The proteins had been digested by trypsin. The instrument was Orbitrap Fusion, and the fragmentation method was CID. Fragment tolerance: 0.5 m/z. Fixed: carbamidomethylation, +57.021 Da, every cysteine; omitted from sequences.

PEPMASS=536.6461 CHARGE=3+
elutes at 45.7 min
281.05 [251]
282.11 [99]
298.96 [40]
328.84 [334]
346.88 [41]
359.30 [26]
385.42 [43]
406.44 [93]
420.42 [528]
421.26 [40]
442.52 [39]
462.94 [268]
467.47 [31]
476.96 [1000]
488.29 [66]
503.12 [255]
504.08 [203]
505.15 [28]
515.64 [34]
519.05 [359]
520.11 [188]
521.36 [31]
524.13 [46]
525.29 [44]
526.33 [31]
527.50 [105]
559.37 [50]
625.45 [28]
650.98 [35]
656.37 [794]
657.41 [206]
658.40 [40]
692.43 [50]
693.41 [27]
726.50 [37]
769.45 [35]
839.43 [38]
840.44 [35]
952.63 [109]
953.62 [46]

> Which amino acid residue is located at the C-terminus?
Arginine [R].

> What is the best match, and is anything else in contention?
GVLREHFIPAEIAR (confidence 99%)

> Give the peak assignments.
328.84 → y6(2+)
346.88 → b6(2+)
359.30 → y3
385.42 → y7(2+)
420.42 → b7(2+)
476.96 → b8(2+)
488.29 → y4
527.50 → y9(2+)
559.37 → y5
625.45 → b11(2+)
656.37 → y6
657.41 → y6+i
692.43 → b6
693.41 → b6+i
726.50 → y12(2+)
769.45 → y7
839.43 → b7
952.63 → b8
953.62 → b8+i